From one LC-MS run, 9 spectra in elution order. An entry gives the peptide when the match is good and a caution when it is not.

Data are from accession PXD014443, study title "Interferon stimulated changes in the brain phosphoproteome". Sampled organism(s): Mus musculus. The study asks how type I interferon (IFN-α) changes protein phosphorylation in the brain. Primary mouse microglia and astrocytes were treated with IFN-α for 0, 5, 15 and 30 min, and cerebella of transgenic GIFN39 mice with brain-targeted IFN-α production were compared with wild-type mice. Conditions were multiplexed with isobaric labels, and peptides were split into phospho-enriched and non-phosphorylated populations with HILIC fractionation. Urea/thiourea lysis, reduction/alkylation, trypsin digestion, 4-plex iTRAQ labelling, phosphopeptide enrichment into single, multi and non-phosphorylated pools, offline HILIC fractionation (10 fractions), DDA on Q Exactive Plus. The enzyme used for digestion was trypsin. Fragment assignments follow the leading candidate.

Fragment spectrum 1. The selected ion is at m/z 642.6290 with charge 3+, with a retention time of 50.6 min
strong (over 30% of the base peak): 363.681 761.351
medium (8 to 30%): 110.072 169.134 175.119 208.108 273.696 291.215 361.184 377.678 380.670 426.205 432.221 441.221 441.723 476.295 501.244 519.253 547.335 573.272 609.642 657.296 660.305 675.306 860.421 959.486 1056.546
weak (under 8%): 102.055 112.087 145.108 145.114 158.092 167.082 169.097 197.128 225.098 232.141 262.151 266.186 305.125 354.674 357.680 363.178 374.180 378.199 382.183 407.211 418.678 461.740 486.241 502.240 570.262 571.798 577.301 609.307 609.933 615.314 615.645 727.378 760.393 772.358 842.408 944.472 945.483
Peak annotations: 102.055 imm(E), 110.072 imm(H), 112.087 imm(R-NH3), 145.108 whole tag, 158.092 y1-NH3, 175.119 y1, 232.141 b1, 262.151 y2, 361.184 b2, 382.183 y3-NH3, 432.221 b3, 486.241 y4, 501.244 b4-H2O, 519.253 b4, 573.272 y5, 577.301 y11++, 660.305 y6, 675.306 b6-H3PO4, 761.351 y7, 772.358 b7-H3PO4, 842.408 y8-H2O, 860.421 y8, 959.486 y9, 1056.546 y10
Proposed sequence: (+144.10)-SEASSS(+79.97)PPVVTSSSHSR
Posterior probability: 0.85
Other possibilities: (+144.10)-SEASS(+79.97)SPPVVTSSSHSR - 0.10
The site of the modification is ambiguous.
Bond coverage: 14 of 16
Protein match: Transcription factor SOX-2 (Sox2, P48432)

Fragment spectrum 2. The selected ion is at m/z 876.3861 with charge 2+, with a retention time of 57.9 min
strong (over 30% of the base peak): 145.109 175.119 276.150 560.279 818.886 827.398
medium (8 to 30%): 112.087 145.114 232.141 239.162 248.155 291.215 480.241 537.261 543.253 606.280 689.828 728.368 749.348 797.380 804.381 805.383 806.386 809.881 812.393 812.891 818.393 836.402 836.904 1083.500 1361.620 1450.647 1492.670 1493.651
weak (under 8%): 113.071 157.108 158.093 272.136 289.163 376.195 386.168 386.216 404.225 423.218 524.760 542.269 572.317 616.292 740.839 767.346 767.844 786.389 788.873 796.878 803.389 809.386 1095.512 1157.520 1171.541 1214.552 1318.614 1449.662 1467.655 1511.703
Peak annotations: 112.087 imm(R-NH3), 145.109 whole tag, 157.108 y1-H2O, 158.093 y1-NH3, 175.119 y1, 248.155 a1, 272.136 y2-NH3, 276.150 b1, 289.163 y2, 376.195 y3, 386.168 int PSSN, 423.218 b2, 480.241 b3, 524.760 y10++, 537.261 b4, 542.269 y5-H2O, 543.253 y5-NH3, 560.279 y5, 606.280 b5-H3PO4, 616.292 y13-H3PO4++, 689.828 y14-H3PO4++, 786.389 y7-NH3, 827.398 precursor-H3PO4++
Proposed sequence: (+144.10)-MFGGS(+79.97)GTSSRPSSNR
Posterior probability: 0.85
Other possibilities: (+144.10)-MFGGSGTS(+79.97)SRPSSNR - 0.10; (+144.10)-MFGGSGT(+79.97)SSRPSSNR - 0.05
The site of the modification is ambiguous.
Bond coverage: 9 of 14
Protein match: Vimentin (Vim, P20152)

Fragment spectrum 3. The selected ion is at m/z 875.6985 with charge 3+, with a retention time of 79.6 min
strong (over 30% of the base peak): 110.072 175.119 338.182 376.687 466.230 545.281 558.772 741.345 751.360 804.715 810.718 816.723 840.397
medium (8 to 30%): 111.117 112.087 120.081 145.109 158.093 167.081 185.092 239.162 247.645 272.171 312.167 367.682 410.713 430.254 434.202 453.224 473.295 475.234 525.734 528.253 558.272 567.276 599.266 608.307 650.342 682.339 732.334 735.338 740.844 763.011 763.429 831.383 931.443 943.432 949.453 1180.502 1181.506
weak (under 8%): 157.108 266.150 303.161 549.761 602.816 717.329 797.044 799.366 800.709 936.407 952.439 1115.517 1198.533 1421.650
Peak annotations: 110.072 imm(H), 112.087 imm(R-NH3), 120.081 imm(F), 145.109 whole tag, 157.108 y1-H2O, 158.093 y1-NH3, 167.081 int PS-H2O, 175.119 y1, 185.092 int PS, 247.645 y3++, 303.161 y4-H2O++, 312.167 y4++, 338.182 y2, 367.682 y5-H2O++, 376.687 y5++, 430.254 b2, 434.202 y6++, 475.234 b7-H3PO4++, 525.734 y8-H3PO4++, 528.253 b3-NH3, 545.281 b3, 567.276 b9-H3PO4++, 599.266 y9-H3PO4++, 682.339 b4, 735.338 y5-NH3, 740.844 y12-H3PO4++, 751.360 b5-H3PO4, 949.453 b7-H3PO4
Proposed sequence: (+144.10)-ERDHS(+79.97)PTPSVFNS(+79.97)DEERYR
Posterior probability: 0.55
Other possibilities: (+144.10)-ERDHSPT(+79.97)PSVFNS(+79.97)DEERYR - 0.40
The site of the modification is ambiguous.
Protein match: Pre-mRNA 3'-end-processing factor FIP1 (Fip1l1, Q9D824)

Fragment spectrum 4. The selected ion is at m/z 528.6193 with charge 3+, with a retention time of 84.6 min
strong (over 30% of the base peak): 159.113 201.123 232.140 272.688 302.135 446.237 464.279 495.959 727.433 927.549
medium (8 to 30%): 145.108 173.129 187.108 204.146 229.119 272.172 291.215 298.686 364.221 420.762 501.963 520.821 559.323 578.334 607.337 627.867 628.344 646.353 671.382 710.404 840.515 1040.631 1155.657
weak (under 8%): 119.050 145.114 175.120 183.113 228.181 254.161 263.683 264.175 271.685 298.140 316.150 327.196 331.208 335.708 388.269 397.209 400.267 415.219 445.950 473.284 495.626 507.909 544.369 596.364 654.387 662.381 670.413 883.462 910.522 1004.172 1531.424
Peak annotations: 145.108 whole tag, 173.129 int IS-CO, 183.113 int IS-H2O, 201.123 int IS, 204.146 a1, 229.119 int DI, 232.140 b1, 254.161 int PR, 264.175 y3-NH3++, 272.688 y3++, 291.215 y1, 298.140 int DIS-H2O, 316.150 int DIS, 331.208 b2, 335.708 y5-H3PO4++, 364.221 y6-H3PO4++, 415.219 int VDIS, 420.762 y7-H3PO4++, 446.237 b3, 464.279 y8-H3PO4++, 495.959 precursor-H3PO4+++, 520.821 y9-H3PO4++, 544.369 y3, 559.323 b4, 578.334 y10-H3PO4++, 627.867 y11-H3PO4++, 628.344 b5-H2O, 646.353 b5, 670.413 y5-H3PO4, 727.433 y6-H3PO4, 840.515 y7-H3PO4, 927.549 y8-H3PO4, 1040.631 y9-H3PO4, 1155.657 y10-H3PO4
Proposed sequence: (+144.10)-SVDISLGGS(+79.97)PRK(+144.10)
Posterior probability: 0.99
Bond coverage: 7 of 11
Protein match: Pleckstrin homology domain-containing family A member 7 (Plekha7, Q3UIL6)

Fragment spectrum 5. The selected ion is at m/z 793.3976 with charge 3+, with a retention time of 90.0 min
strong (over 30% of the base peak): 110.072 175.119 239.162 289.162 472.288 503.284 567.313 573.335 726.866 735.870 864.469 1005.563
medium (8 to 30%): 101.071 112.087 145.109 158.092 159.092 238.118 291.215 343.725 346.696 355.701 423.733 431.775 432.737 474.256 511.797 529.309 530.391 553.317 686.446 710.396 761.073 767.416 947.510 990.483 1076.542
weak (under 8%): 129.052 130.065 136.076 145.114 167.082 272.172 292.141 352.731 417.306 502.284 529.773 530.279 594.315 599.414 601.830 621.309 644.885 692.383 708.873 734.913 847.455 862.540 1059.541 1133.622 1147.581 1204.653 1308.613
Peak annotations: 101.071 imm(Q), 110.072 imm(H), 112.087 imm(R-NH3), 145.109 whole tag, 158.092 y1-NH3, 159.092 imm(W), 175.119 y1, 292.141 int PGH, 343.725 b4-H2O++, 346.696 y6-H2O++, 352.731 b4++, 355.701 y6++, 417.306 b1, 423.733 y8-H2O++, 432.737 y8++, 472.288 y4, 474.256 y9-H3PO4++, 503.284 b6++, 530.391 b2, 567.313 b7++, 573.335 y5, 594.315 b8-NH3++, 599.414 b3-H2O, 686.446 b4-H2O, 692.383 y6-H2O, 708.873 b10-H3PO4++, 710.396 y6, 767.416 y7, 864.469 y8, 947.510 y9-H3PO4, 1005.563 b6, 1076.542 y10-H3PO4, 1133.622 b7, 1147.581 y11-H3PO4, 1204.653 b8
Proposed sequence: (+144.10)-K(+144.10)LSSWDQAET(+79.97)PGHTPSLR
Posterior probability: 0.99
Bond coverage: 12 of 17
Protein match: Splicing factor 3B subunit 1 (Sf3b1, Q99NB9)

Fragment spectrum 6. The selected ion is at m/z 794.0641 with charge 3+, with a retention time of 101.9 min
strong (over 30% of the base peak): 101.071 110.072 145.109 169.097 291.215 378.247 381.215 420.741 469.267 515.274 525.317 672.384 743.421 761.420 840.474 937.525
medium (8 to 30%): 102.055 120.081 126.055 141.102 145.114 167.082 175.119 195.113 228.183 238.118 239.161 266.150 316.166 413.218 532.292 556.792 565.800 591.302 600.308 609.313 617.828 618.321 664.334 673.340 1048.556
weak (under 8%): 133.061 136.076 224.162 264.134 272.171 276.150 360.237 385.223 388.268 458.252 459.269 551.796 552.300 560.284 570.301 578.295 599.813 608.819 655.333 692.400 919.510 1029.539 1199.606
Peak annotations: 101.071 imm(Q), 120.081 imm(F), 141.102 int PA-CO, 145.109 whole tag, 169.097 int PA, 195.113 int PP, 266.150 int PPA, 276.150 b1, 291.215 y1, 316.166 int PAF, 360.237 y2-H2O, 378.247 y2, 381.215 b5-H3PO4++, 413.218 int PPAF, 420.741 y6++, 458.252 b7-H3PO4++, 469.267 y7++, 515.274 b8-H3PO4++, 525.317 y3, 560.284 int PPAFF, 565.800 b9-H3PO4++, 609.313 b10-H3PO4++, 672.384 y4, 673.340 b11-H3PO4++, 692.400 b4, 743.421 y5, 761.420 b5-H3PO4, 840.474 y6, 919.510 y7-H2O, 937.525 y7, 1029.539 b8-H3PO4, 1048.556 y8-NH3
Proposed sequence: (+144.10)-MGSK(+144.10)S(+79.97)PGNTSQPPAFFSK(+144.10)
Posterior probability: 0.98
Bond coverage: 9 of 17
Protein match: Nuclear receptor corepressor 2 (Ncor2, Q9WU42)

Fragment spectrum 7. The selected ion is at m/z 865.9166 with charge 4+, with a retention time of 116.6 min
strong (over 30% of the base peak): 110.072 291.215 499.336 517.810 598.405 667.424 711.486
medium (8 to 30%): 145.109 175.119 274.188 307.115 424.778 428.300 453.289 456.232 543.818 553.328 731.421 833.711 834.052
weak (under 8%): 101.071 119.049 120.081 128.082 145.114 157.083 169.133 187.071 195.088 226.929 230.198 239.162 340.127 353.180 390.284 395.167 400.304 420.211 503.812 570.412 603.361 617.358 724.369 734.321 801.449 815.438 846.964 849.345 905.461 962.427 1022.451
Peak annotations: 101.071 imm(Q), 110.072 imm(H), 145.109 whole tag, 187.071 int GE, 195.088 int HG, 230.198 a1, 274.188 y1-NH3, 291.215 y1, 390.284 y2, 395.167 int HGEA, 400.304 a3, 424.778 b7++, 428.300 b3, 453.289 b8++, 499.336 b4, 517.810 b9++, 553.328 b10++, 570.412 a5, 598.405 b5, 617.358 b11++, 667.424 y5-CH4SO, 711.486 b6, 731.421 y5
Proposed sequence: (+144.10)-LGLAVIHGEAQC(+57.02)TELDMDDGRHS(+79.97)PPM(+15.99)VK(+144.10)
Posterior probability: 0.65
Other possibilities: (+144.10)-LGLAVIHGEAQC(+57.02)T(+79.97)ELDMDDGRHSPPM(+15.99)VK(+144.10) - 0.25
The site of the modification is ambiguous.
Protein match: Phosphoribosyl pyrophosphate synthase-associated protein 1 (Prpsap1, Q9D0M1)

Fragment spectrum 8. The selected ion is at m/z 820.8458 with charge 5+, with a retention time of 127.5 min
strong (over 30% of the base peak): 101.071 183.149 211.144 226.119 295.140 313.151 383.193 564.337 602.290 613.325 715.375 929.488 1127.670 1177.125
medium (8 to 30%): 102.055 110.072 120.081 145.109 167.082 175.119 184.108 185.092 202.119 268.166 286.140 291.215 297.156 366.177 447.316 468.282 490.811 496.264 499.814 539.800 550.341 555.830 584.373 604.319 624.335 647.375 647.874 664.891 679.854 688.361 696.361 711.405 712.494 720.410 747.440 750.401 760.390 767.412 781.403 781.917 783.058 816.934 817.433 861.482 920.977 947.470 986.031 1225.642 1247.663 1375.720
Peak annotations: 101.071 imm(Q), 102.055 imm(E), 110.072 imm(H), 145.109 whole tag, 167.082 int PS-H2O, 183.149 int PL-CO, 185.092 int PS, 211.144 int PL, 226.119 int QP, 268.166 int PLG, 286.140 int LGD, 291.215 y1, 295.140 int PSQ-H2O, 297.156 int PQA, 313.151 int PSQ, 383.193 int PLGD, 447.316 y2, 499.814 b7-H3PO4++, 539.800 b7-H2O++, 564.337 b8-H3PO4++, 584.373 y3, 604.319 b8-H2O++, 613.325 b8++, 624.335 y9++, 679.854 y10-NH3++, 688.361 y10++, 696.361 b10-H2O++, 712.494 b4-H3PO4, 720.410 b11-H3PO4++, 747.440 y4, 760.390 b11-H2O++, 816.934 y13++, 817.433 precursor-NH3^5, 861.482 y5, 920.977 y15-NH3++, 929.488 y15++, 986.031 y16++, 1127.670 b8-H3PO4, 1177.125 y20++, 1225.642 b8, 1247.663 y9, 1375.720 y10
Proposed sequence: (+144.10)-K(+144.10)IS(+79.97)LGTQEPSQPLPLGDLPQASVQGSELNYHRK(+144.10)
Posterior probability: 0.65
Other possibilities: (+144.10)-K(+144.10)ISLGT(+79.97)QEPSQPLPLGDLPQASVQGSELNYHRK(+144.10) - 0.25
The site of the modification is ambiguous.
Protein match: KN motif and ankyrin repeat domain-containing protein 4 (Kank4, Q6P9J5)

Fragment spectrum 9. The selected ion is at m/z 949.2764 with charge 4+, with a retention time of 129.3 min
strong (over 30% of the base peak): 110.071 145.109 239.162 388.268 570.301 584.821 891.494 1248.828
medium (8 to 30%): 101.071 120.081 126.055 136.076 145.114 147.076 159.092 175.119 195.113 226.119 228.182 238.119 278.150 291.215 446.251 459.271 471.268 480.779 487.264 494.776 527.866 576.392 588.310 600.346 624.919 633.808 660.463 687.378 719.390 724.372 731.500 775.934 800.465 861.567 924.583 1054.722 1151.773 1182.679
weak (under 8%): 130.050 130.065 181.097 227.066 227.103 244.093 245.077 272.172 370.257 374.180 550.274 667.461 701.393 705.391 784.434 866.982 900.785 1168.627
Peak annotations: 136.076 imm(Y), 145.109 whole tag, 291.215 y1, 370.257 y2-H2O, 388.268 y2, 446.251 b6-H3PO4++, 494.776 b7-H3PO4++, 527.866 y7++, 550.274 b4, 576.392 y8++, 600.346 int PTK(+144.10)E, 624.919 y9++, 633.808 b9-H3PO4++, 660.463 y3, 667.461 int PLLAK(+144.10), 731.500 y4, 891.494 b6-H3PO4, 924.583 y13++, 1054.722 y7, 1151.773 y8, 1168.627 b27+++, 1248.828 y9
Proposed sequence: (+144.10)-AYGNK(+144.10)S(+79.97)PPT(+79.97)PTALLSPTK(+144.10)EPPPLLAK(+144.10)PK(+144.10)
Posterior probability: 0.70
Other possibilities: (+144.10)-AYGNK(+144.10)S(+79.97)PPTPTALLS(+79.97)PTK(+144.10)EPPPLLAK(+144.10)PK(+144.10) - 0.20; something else - 0.10
The site of the modification is ambiguous.
Protein match: Palladin (Palld, Q9ET54)